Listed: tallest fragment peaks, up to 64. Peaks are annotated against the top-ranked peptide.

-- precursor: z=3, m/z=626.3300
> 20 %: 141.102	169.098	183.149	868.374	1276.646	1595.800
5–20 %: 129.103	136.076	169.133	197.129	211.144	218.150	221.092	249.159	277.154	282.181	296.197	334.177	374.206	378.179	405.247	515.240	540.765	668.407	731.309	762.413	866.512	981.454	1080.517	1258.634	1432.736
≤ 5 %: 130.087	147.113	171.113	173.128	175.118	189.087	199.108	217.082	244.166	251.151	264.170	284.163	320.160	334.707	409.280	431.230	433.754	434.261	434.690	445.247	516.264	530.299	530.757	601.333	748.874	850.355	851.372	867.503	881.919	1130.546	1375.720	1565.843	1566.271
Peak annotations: 129.103 -> y1-H2O, 130.087 -> y1-NH3, 136.076 -> imm(Y), 141.102 -> a2, 147.113 -> y1, 169.098 -> b2, 169.133 -> VP-CO internal, 183.149 -> PI-CO internal, 189.087 -> TD-CO internal, 197.129 -> VP internal, 211.144 -> PI internal, 217.082 -> TD internal, 218.150 -> y2, 221.092 -> YG internal, 249.159 -> IY-CO internal, 251.151 -> LH internal, 264.170 -> b3-H2O, 277.154 -> IY internal, 282.181 -> b3, 296.197 -> VPV internal, 320.160 -> YGV internal, 334.177 -> IYG internal, 374.206 -> PIY internal, 378.179 -> y3, 409.280 -> PVVL internal, 431.230 -> PIYG internal, 434.690 -> y7++, 445.247 -> b4, 515.240 -> y4, 530.299 -> PIYGV internal, 540.765 -> y9++, 601.333 -> b6, 731.309 -> y6, 850.355 -> y7-H2O, 868.374 -> y7, 981.454 -> y8, 1080.517 -> y9, 1258.634 -> y11-H2O, 1276.646 -> y11, 1375.720 -> y12, 1432.736 -> y13, 1595.800 -> y14
Putative peptide: APIYGVPVVLHTDHC(cam)AK
Assignment confidence: 99%
Molecular formula: C85H133N23O23S | Explained intensity: 88% | Cleavages seen: 13 of 16 | Precursor neutral mass: 1875.968 Da | Stretches of unproven order: A1-P2, P7-V8, T12-D13

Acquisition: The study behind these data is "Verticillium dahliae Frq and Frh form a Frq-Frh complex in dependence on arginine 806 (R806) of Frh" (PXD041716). The sample was obtained from Verticillium dahliae JR2. Recorded for this sample: strain: JR2; material: mycelium; medium: simulated xylem medium; time: 2 days; extract: GFP pull-down eluate. The proteins underwent trypsin digestion. The instrument used was Q Exactive HF. Charge deconvolution was applied to those fragments whose charge was readable.